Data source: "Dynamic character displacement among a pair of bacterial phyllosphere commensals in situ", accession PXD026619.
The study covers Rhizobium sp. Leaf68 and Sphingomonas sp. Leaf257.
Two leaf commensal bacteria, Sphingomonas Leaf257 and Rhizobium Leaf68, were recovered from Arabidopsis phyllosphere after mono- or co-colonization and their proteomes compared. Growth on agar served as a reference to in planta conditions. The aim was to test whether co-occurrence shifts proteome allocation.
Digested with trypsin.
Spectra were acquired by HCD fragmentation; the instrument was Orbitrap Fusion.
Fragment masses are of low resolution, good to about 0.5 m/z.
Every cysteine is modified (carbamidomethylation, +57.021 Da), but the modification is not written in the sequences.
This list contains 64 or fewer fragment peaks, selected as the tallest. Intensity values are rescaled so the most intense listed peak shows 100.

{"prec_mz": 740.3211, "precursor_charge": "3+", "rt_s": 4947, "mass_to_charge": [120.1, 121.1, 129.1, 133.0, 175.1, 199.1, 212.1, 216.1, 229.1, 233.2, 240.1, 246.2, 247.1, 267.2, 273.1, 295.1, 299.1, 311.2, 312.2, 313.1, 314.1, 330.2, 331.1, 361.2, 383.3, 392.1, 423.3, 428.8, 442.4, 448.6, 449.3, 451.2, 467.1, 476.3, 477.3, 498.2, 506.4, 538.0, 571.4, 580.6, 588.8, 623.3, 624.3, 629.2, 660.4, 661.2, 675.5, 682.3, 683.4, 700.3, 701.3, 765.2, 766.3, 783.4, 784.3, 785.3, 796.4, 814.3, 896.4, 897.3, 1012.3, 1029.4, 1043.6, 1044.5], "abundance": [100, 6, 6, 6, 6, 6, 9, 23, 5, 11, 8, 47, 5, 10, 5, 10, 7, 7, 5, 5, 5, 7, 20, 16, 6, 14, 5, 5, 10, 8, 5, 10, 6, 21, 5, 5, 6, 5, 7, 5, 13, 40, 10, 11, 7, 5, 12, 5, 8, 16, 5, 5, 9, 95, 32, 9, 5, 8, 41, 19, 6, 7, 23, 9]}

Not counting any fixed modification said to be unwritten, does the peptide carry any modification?
No, there is none to report.

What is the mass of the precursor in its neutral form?
Computed: 2217.941 Da. Method: (m/z − 1.00728) × 3.

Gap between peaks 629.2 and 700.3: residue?
For a gap of 71.1, the match is alanine (A), with residue mass 71.0.

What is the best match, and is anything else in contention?
TNDPNSANSQFFICFDDAR
Confidence: 99%
Next best: n/a

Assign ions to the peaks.
- immonium F, 120.1
- y1, 175.1
- b2-NH3, 199.1
- b2, 216.1
- y2-NH3, 229.1
- y2, 246.2
- b3-H2O, 313.1
- b3, 331.1
- y3, 361.2
- y6^2, 392.1
- b9-H2O^2, 442.4
- b9^2, 451.2
- y4, 476.3
- y4 M+1, 477.3
- b11^2, 588.8
- y5, 623.3
- y5 M+1, 624.3
- b6, 629.2
- b7-H2O, 682.3
- b7, 700.3
- b7 M+1, 701.3
- y6-NH3, 766.3
- y6, 783.4
- y6 M+1, 784.3
- b8, 814.3
- y7, 896.4
- y7 M+1, 897.3
- b10, 1029.4
- y8, 1043.6
- y8 M+1, 1044.5

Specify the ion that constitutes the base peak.
Ion immonium F is the peak at m/z 120.1: the immonium ion of phenylalanine.

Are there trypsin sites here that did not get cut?
Zero.